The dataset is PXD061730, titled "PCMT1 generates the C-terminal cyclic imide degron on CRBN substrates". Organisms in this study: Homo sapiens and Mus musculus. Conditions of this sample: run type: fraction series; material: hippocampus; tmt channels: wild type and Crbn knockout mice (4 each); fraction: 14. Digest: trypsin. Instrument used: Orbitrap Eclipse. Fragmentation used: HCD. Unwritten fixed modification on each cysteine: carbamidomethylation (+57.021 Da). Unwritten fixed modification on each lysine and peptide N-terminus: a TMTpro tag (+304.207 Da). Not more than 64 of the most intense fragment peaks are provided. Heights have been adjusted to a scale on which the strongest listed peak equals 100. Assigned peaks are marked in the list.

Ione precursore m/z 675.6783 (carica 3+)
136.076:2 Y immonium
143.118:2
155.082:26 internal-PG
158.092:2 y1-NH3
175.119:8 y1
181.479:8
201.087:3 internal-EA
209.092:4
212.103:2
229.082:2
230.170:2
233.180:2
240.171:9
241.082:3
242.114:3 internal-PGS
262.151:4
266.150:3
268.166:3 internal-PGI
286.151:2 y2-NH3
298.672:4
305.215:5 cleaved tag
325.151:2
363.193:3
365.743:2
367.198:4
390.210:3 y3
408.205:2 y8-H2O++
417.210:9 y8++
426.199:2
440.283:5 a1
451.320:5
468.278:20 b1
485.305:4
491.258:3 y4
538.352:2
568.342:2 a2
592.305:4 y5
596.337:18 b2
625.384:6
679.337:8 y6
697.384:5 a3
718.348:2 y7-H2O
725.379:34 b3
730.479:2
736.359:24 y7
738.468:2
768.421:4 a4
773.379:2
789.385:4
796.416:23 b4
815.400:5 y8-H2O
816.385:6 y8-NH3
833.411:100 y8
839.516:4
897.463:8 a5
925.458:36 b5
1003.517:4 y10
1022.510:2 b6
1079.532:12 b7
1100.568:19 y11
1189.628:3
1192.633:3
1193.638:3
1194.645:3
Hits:
* YQEAEPGIPGSTTSQR	very strong
Mods: only the fixed ones | Chemical formula: C80[13C]7H138N22[15N]2O31 | Precursor error: -0.2 ppm | Intensity explained: 81% | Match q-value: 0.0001 | Protein: Splicing regulator ARVCF (Arvcf, P98203) | Precursor neutral mass: 2024.013 Da